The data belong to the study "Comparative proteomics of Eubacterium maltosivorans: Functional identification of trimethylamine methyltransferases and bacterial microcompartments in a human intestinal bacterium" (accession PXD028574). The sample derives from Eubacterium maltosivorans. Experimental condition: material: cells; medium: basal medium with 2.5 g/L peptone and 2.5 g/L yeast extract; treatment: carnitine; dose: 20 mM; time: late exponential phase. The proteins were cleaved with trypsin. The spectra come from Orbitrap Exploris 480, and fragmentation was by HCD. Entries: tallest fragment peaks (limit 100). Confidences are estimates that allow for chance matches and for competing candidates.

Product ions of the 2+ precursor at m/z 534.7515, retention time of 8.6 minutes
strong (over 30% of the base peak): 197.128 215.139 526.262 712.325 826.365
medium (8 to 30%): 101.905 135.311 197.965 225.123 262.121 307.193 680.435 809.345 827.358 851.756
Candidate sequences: {"EINGESYTR": "highly likely"}
Precursor error: +0.1 ppm
Share of listed intensity explained: 61%
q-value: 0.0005
Source protein: DNA-directed RNA polymerase subunit beta' (rpoC, A0A4P9C8M9)
Precursor neutral mass: 1067.488 Da
Stretches of unproven order: E1-I2, G4-E5, S6-R9
Peak assignments: {"826.365": "y(7)", "215.139": "a(2)", "712.325": "y(6)", "526.262": "y(4)", "225.123": "b(2)-H2O", "809.345": "y(7)-NH3"}